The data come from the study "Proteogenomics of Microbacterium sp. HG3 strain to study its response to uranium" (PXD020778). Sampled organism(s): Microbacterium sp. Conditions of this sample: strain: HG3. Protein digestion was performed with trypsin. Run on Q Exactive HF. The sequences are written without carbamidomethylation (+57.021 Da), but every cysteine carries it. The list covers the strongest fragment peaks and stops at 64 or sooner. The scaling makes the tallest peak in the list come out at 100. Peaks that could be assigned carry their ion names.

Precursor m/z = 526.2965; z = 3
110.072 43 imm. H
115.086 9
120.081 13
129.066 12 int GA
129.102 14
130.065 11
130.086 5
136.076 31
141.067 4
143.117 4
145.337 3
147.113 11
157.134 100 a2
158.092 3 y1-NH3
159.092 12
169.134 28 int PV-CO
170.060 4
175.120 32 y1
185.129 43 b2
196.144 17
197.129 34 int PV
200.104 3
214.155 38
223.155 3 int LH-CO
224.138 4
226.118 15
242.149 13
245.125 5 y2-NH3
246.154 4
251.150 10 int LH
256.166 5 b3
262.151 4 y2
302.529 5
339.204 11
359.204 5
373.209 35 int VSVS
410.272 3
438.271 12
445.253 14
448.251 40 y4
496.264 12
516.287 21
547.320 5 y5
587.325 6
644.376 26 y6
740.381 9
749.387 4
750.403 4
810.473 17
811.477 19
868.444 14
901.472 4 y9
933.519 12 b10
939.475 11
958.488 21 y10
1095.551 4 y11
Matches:
- ALAILHGAGEPVSVSR (confidence 0.99)
Theoretical neutral mass: 1575.8733 Da
Error: -3.6 ppm
Intensity explained: 55%
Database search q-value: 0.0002
Measured neutral mass: 1575.868 Da
Order not fixed by the main ion series: A1-L2, A8-E10, S13-V14